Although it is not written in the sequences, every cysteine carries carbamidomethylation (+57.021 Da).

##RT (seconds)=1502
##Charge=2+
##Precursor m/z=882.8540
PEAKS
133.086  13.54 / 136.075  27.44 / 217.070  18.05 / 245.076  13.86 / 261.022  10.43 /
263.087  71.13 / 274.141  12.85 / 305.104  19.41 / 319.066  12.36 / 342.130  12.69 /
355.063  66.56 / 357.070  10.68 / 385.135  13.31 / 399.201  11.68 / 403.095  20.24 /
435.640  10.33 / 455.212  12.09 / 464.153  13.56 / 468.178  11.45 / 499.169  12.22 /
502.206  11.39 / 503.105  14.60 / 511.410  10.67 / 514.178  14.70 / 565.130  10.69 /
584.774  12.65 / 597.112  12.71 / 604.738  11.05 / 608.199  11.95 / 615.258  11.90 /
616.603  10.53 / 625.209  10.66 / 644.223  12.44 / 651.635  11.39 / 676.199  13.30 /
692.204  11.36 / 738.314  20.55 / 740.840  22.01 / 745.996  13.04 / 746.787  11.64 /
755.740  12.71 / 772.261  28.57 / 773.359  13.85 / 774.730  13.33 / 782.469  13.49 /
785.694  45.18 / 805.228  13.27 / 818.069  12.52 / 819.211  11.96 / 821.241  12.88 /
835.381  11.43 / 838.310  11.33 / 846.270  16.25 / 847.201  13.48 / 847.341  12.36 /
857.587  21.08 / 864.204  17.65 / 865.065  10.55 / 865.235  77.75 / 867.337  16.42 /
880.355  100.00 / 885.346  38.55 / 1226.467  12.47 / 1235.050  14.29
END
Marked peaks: 263.09 y2 +DE; 880.36 y7; 385.14 b4; 514.18 b5 +E; 772.26 b7 +EE; 885.35 b8 +L; 1226.47 b11 +PED; 245.08 y2-H2O; 625.21 b6-H2O; 867.34 b8-H2O; 342.13 internal-PED; 455.21 internal-LPED; 136.08 imm. Y
Assignment: PDGDEEELPEDLYDE [90%]
Mods: none
Chemical formula: C74H105N15O35
Error: +2.1 ppm
Bond coverage: 6 of 14
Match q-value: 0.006
From protein: Large ribosomal subunit protein uL3m (MRPL3, P09001)
Species: Homo sapiens
Stretches of unproven order: P1-D4, P9-D11, L12-Y13, D14-E15

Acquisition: Taxonomy: Homo sapiens. Sample conditions: strain: A375; material: melanoma cells; genotype: wild type; extract: MHC class I immunopeptides (mild acid elution); method: Orbitrap Astral, data dependent acquisition. Enzyme: none (no digestion step). MS2 fragmentation method: HCD.